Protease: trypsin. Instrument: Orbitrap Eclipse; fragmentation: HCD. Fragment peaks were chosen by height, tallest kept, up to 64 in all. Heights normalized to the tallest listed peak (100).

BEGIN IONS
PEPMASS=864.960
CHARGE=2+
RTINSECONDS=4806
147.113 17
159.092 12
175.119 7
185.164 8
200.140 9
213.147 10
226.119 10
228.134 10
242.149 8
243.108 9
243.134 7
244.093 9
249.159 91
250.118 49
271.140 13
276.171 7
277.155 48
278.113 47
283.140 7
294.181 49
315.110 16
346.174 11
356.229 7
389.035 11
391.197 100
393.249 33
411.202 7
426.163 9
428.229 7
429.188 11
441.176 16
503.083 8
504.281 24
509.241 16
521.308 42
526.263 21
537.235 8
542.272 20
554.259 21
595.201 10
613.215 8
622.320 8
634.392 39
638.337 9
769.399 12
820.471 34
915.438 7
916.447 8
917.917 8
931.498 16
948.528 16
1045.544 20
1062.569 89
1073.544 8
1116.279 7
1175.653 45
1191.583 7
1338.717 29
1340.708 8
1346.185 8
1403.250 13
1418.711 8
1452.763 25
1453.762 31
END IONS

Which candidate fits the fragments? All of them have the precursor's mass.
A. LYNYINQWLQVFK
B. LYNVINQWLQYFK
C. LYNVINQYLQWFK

Choose A, LYNYINQWLQVFK. Ion matches (b and y): 14 for A, 6 for B and 6 for C.

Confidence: 99%
Assignments:
147.113 y1
159.092 imm W
200.140 int(IN-28)
228.134 int(IN)
242.149 int(LQ)
243.108 int(NQ)
249.159 a2
250.118 int(YN-28)
276.171 y2-18
277.155 b2
278.113 int(YN)
294.181 y2
391.197 b3
393.249 y3
428.229 int(QWL)
429.188 int(NQW)
441.176 int(YNY)
504.281 y4-17
521.308 y4
526.263 a4
537.235 b4-17
542.272 int(INQW)
554.259 b4
634.392 y5
820.471 y6
931.498 y7-17
948.528 y7
1045.544 y8-17
1062.569 y8
1175.653 y9
1191.583 b9-17
1338.717 y10
1418.711 b11-17
1452.763 y11
1453.762 y11 M+1